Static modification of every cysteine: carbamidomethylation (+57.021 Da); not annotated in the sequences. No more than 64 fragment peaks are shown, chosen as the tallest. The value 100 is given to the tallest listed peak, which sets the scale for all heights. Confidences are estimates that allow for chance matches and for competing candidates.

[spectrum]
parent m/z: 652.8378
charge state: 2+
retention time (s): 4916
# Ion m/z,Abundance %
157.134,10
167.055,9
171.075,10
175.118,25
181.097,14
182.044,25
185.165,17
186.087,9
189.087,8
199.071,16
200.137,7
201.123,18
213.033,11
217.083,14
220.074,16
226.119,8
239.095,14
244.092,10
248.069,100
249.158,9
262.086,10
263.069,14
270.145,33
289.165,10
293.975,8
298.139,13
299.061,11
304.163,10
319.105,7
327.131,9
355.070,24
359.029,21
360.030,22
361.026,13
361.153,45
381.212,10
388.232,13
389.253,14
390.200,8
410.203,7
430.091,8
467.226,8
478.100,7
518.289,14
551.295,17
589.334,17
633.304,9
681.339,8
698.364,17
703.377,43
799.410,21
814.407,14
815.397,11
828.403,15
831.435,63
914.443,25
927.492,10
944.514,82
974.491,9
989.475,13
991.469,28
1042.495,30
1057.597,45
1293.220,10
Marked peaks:
175.118: y1
186.087: internal-NA
220.074: a2
248.069: b2
361.153: b3
389.253: y3
518.289: y4
589.334: y5
703.377: y6
814.407: y7-NH3
831.435: y7
927.492: y8-NH3
944.514: y8
1057.597: y9
Putative IDs:
1. SCILQNAETIR (prob. 99%)
Mods: only the fixed ones | Formula: C53H93N17O19S | Calculated monoisotopic mass: 1303.6554 Da | Mass error: +4.3 ppm | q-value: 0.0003 | From protein: 3-dehydroquinate synthase homolog (aq_1922, O67751) | Position in protein: 279-289 | Observed mass: 1303.661 Da | Specificity: one end was not made by the enzyme

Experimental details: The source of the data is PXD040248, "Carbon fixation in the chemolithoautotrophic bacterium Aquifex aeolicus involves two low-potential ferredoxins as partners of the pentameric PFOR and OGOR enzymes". In terms of species, the sample is from Aquifex aeolicus. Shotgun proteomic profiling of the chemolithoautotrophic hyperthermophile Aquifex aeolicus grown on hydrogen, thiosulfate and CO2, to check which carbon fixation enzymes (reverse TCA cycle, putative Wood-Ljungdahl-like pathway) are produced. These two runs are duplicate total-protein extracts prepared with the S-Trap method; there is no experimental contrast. Recorded for this sample: strain: VF5; material: cells; medium: SME mineral medium with thiosulfate under H2/CO2; time: late exponential phase; extract: total protein extract (5% SDS), S-Trap digestion. Digestion of the proteins employed trypsin. Peptides were fragmented with HCD and the spectra were recorded on Q Exactive.